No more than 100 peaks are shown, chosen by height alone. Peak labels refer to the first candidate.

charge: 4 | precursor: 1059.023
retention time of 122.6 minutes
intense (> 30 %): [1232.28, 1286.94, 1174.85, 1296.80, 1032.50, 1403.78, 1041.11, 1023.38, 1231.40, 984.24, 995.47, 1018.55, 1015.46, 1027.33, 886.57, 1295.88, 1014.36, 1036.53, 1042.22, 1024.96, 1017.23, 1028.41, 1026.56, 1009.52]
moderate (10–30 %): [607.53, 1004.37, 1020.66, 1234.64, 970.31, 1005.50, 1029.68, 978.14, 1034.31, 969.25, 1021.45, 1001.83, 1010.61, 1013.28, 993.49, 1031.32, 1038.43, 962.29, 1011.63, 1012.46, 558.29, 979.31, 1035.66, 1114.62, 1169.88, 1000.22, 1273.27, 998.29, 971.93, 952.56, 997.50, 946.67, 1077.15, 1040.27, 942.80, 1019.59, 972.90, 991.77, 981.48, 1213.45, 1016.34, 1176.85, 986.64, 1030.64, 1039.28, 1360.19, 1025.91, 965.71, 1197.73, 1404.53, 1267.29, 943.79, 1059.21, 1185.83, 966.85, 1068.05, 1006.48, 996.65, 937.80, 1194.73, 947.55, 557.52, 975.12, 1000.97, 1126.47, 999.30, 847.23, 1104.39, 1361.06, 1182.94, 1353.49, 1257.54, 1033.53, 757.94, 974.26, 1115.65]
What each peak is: 1174.85 is y20++; 1231.40 is y21++; 1360.19 is y23++; 1403.78 is y24++; 1015.46 is b7+; 1114.62 is b8+; 997.50 is b7-H2O+; 1016.34 is b7+ 13C; 1115.65 is b8+ 13C
Suggested sequence: [+229.1629]-TPQVTC[+57.0215]VVVDVSQENPEVQFSWYVDGVEVHTAQTR
Probability: 0.80
Other contenders: none of these [0.20]
Observed mass: 4232.063 Da

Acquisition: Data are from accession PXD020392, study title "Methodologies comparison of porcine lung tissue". Species sampled: Sus scrofa domesticus. Recorded for this sample: material: lung tissue; tmt mix: control and hydrogen sulfide inhalation lung samples; fraction: fraction 4. Enzyme: trypsin. Recorded with CID fragmentation (instrument: Orbitrap Fusion Lumos). Fragment masses are of low resolution, good to about 0.5 m/z.